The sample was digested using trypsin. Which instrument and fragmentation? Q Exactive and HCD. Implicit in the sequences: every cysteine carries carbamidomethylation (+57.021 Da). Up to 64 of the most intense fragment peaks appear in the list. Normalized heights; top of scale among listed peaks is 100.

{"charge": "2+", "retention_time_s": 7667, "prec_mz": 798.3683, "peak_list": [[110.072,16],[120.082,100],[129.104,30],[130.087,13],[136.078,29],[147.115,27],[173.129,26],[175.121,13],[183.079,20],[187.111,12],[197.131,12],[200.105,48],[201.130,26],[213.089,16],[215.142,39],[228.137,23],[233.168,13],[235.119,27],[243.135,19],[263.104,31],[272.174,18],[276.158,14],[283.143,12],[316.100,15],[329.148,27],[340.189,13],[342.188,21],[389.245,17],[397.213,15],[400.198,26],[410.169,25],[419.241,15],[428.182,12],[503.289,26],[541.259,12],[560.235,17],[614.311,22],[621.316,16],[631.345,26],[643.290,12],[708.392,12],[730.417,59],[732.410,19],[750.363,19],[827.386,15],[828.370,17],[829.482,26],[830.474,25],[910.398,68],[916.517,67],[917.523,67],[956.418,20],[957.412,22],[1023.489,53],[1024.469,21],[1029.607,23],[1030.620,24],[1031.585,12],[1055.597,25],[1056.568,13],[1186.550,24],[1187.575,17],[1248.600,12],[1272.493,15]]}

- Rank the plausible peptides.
  FDFYLCEMAFPR
Confidence: almost certain

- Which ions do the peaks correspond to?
  120.08	imm. F
136.08	imm. Y
175.12	y1
263.10	b2
272.17	y2
410.17	b3
419.24	y3
621.32	y5
750.36	y6
910.40	y7
1023.49	y8
1186.55	y9

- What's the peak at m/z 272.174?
  The peak at m/z 272.174 belongs to y2, i.e. the last 2 residues (PR), charge 1+.